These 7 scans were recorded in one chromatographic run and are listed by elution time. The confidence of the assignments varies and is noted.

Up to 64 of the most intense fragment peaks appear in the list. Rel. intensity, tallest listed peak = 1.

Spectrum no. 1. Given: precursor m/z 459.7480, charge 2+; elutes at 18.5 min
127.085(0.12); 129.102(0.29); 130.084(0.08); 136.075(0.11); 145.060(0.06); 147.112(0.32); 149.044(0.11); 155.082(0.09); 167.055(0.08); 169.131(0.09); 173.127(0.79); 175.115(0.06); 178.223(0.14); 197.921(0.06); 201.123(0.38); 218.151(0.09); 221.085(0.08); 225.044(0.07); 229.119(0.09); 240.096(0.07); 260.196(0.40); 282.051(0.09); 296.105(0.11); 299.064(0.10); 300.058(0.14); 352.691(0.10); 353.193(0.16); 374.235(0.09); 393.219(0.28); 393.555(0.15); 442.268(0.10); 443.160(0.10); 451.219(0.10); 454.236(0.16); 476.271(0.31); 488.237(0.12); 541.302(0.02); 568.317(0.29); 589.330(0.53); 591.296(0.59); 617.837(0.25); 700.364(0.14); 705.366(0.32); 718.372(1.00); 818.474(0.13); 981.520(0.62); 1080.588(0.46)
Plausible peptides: {"SLESQNIK": "very likely"}
Modifications: none; Calculated mass: 917.4818 Da; Taxon: Drosophila melanogaster; Neutral mass: 917.481 Da
Interpreted peaks: 129.102 y1-H2O+, 130.084 y1-NH3+, 147.112 y1+, 173.127 a2+, 201.123 b2+, 260.196 y2+, 374.235 y3+, 589.330 y5+, 700.364 y6-H2O+, 718.372 y6+

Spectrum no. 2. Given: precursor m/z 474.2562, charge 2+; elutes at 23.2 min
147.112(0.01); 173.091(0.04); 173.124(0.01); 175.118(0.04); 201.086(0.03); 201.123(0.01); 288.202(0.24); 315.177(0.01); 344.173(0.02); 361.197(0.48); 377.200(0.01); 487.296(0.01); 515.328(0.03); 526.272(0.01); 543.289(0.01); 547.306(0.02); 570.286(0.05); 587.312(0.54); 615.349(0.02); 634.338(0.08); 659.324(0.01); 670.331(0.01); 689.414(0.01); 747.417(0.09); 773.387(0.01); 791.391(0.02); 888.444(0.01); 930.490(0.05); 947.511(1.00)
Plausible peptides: {"RLTTDWR": "toss-up"}
Neutral mass: 946.498 Da
Interpreted peaks: 175.118 y1+, 344.173 y2-NH3+, 361.197 y2+, 570.286 b5-NH3+, 587.312 b5+, 773.387 b6+

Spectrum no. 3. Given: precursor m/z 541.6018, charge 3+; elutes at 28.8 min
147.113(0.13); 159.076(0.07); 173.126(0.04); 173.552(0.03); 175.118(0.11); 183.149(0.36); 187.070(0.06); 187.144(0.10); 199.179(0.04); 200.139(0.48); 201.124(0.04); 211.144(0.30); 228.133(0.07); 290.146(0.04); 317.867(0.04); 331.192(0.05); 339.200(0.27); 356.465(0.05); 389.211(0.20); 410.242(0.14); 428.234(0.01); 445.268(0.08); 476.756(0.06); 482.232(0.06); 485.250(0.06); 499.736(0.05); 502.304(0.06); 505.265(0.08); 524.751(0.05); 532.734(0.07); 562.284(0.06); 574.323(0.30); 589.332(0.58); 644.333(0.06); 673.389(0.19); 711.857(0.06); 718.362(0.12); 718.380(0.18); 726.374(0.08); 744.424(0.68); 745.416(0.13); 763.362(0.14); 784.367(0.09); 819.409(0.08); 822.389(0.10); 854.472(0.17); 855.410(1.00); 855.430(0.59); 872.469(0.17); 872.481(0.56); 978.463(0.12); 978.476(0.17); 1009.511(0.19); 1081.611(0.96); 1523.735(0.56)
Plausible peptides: no reliable match
Neutral mass: 1621.784 Da

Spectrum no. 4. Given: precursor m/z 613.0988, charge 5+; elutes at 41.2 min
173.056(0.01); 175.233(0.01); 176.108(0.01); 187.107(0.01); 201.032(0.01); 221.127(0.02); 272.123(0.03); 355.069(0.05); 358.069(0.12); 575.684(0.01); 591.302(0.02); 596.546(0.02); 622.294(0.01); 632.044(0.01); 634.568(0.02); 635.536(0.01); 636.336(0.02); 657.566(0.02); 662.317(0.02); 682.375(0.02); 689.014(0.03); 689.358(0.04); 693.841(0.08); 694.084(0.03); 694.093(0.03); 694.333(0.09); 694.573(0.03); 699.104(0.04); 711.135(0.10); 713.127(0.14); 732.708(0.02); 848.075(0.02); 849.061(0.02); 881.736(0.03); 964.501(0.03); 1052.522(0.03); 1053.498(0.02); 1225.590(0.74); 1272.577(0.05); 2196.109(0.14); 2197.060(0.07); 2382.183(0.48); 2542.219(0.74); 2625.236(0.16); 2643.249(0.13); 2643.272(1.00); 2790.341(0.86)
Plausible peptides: unassigned
Neutral mass: 3060.458 Da

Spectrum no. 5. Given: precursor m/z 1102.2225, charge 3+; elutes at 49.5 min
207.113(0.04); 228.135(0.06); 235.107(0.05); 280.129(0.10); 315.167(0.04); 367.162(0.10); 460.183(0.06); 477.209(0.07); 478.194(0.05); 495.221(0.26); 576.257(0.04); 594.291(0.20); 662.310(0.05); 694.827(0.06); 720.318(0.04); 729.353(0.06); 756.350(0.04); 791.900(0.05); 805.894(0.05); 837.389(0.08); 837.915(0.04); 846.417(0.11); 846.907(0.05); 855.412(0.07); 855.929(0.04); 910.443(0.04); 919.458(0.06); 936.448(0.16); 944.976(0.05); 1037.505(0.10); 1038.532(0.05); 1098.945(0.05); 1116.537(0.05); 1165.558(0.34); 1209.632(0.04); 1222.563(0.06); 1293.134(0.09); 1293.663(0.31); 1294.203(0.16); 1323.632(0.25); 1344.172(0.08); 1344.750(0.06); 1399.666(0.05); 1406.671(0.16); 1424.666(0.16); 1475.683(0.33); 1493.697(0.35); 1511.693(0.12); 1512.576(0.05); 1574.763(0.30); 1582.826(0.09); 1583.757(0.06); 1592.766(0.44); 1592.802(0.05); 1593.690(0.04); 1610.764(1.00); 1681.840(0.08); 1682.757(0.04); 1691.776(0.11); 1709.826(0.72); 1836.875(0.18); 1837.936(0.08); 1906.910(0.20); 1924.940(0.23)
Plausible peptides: no peptide assigned
Neutral mass: 3303.646 Da

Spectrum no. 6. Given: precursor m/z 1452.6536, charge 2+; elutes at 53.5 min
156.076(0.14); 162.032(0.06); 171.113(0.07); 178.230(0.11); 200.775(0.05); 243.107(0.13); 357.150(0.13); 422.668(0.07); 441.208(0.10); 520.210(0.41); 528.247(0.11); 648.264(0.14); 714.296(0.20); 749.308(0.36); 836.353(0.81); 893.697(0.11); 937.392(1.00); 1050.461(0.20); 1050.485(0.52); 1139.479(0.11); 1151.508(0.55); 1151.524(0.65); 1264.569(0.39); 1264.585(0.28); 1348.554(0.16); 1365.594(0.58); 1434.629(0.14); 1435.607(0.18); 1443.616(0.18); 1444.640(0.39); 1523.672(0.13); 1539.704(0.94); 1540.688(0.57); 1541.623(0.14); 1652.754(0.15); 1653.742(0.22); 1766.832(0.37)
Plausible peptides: not identified
Neutral mass: 2903.293 Da

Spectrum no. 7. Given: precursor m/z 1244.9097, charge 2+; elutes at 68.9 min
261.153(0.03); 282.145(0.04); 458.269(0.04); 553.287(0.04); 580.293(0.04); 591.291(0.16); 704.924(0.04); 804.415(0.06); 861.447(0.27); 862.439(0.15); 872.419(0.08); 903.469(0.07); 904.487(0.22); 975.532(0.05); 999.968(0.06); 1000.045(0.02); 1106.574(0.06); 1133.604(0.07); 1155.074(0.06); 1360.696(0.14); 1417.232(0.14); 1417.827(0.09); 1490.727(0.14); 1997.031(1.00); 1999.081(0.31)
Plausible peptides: not identified
Neutral mass: 2487.805 Da

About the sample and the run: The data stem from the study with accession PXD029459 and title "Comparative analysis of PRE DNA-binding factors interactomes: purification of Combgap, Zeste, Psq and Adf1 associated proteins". Organism of origin: Drosophila melanogaster. Sample conditions: strain: S2 cells; material: nuclear extract; extract: immunoprecipitation eluate. Proteins were digested with trypsin. Mass spectrometer used: Orbitrap Fusion Lumos.